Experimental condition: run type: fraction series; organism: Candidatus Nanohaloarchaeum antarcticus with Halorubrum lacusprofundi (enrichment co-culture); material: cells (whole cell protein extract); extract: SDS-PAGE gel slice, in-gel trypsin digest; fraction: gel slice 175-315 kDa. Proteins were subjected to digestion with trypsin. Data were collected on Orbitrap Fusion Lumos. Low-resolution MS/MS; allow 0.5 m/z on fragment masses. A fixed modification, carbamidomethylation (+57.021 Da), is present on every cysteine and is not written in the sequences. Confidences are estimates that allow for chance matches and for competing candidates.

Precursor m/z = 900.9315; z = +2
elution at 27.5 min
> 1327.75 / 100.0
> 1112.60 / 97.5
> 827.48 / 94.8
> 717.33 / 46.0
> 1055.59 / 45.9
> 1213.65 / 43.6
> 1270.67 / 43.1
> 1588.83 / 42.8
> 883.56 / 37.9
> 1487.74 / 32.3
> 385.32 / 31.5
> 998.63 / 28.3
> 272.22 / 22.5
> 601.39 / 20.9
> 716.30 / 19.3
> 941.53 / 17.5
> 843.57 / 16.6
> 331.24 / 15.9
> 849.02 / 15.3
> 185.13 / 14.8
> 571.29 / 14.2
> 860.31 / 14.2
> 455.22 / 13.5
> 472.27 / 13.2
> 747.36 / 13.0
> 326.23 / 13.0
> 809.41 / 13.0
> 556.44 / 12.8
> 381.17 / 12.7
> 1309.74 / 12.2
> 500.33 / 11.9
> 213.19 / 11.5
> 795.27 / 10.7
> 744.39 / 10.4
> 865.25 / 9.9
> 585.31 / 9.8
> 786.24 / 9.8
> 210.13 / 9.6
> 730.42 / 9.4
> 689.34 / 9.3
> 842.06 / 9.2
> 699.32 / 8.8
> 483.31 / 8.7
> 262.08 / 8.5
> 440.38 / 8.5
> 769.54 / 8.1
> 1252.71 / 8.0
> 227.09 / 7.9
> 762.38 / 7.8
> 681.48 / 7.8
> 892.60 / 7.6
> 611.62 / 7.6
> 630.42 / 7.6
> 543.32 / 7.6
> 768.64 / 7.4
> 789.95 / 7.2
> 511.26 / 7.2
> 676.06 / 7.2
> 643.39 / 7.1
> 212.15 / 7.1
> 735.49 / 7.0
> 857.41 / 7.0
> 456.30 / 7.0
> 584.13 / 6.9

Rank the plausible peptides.
* LVTCGGTGGGNPETDIPR	0.99

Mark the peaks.
272.22  y(2)
385.32  y(3)
500.33  y(4)
601.39  y(5)
730.42  y(6)
827.48  y(7)
941.53  y(8)
998.63  y(9)
1055.59  y(10)
1112.60  y(11)
1213.65  y(12)
1270.67  y(13)
1327.75  y(14)
1487.74  y(15)
744.39  y(15)++
1588.83  y(16)
213.19  b(2)
689.34  b(7)
860.31  b(10)
483.31  y(4)-NH3
809.41  y(7)-H2O
1252.71  y(13)-H2O
1309.74  y(14)-H2O
735.49  y(15)-H2O++
571.29  b(6)-NH3
185.13  a(2)